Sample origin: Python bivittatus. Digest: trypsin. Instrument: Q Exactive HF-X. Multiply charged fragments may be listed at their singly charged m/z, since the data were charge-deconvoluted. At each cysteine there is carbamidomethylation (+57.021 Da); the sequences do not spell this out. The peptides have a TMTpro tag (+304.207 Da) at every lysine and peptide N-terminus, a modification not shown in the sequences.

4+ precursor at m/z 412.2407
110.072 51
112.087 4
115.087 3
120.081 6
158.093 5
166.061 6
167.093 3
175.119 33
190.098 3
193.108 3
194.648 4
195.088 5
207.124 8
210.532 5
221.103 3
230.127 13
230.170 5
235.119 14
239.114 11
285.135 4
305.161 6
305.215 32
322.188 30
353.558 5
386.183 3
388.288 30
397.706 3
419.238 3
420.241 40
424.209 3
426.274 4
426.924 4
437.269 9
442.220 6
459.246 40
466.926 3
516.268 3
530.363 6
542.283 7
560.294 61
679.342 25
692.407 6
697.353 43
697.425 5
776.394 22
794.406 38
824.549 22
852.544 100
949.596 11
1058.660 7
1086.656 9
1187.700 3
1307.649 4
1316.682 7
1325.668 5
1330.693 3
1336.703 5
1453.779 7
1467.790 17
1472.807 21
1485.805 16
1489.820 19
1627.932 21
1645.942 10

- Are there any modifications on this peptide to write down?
  No, there is none to report.

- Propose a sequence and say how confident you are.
  DKPHTHFR
Conf.: 0.99

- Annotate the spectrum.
  imm H at 110.072 | imm R-NH3 at 112.087 | imm F at 120.081 | y1-NH3 at 158.093 | y1 at 175.119 | int PH-CO at 207.124 | int HT-H2O at 221.103 | y3++ at 230.127 | int PH at 235.119 | int HT at 239.114 | int HF at 285.135 | y2-NH3 at 305.161 | tag ion at 305.215 | y2 at 322.188 | int THF at 386.183 | y6++ at 397.706 | b1 at 420.241 | y3-NH3 at 442.220 | y3 at 459.246 | int KP at 530.363 | y4-H2O at 542.283 | y4 at 560.294 | y5-H2O at 679.342 | y5 at 697.353 | y6-H2O at 776.394 | y6 at 794.406 | a2 at 824.549 | b2 at 852.544 | b3 at 949.596 | a4 at 1058.660 | b4 at 1086.656 | b5 at 1187.700 | prec at 1645.942

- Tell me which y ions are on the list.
  y1, y2, y3, y4, y5 and y6.

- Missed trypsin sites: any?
  It has none.